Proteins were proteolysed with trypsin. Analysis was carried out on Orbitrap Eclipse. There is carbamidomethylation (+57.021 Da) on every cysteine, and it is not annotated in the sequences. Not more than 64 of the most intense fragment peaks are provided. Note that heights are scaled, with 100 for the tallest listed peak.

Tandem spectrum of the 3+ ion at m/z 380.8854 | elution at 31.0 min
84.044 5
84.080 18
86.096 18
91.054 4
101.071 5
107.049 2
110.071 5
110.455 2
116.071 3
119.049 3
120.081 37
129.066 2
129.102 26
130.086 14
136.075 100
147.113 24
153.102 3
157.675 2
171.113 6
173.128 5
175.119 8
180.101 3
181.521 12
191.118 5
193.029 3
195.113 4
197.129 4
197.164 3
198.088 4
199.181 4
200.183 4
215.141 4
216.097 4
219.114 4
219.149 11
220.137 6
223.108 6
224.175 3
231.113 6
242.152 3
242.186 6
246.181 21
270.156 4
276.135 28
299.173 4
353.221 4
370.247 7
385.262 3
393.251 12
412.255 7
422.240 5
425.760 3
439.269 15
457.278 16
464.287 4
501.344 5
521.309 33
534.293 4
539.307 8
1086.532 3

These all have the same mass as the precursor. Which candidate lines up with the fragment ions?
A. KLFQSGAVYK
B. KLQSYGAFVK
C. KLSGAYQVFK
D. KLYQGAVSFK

B, i.e. KLQSYGAFVK.

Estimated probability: 0.99
Assigned peaks: 147.113 [y1], 246.181 [y2], 393.251 [y3], 197.129 [y3^2+], 464.287 [y4], 521.309 [y5], 242.186 [b2], 370.247 [b3], 457.278 [b4], 129.102 [y1-H2O], 130.086 [y1-NH3], 224.175 [b2-H2O], 353.221 [b3-NH3], 439.269 [b4-H2O], 220.137 [b4-H2O^2+], 129.066 [int(GA)], 191.118 [int(AF-CO)], 198.088 [int(QS-H2O)], 216.097 [int(QS)], 219.114 [int(AF)], 242.152 [int(LQ)], 276.135 [int(GAF)], 84.044 [imm. Q-NH3], 84.080 [imm. K-NH3], 86.096 [imm. L/I], 101.071 [imm. Q], 120.081 [imm. F], 136.075 [imm. Y]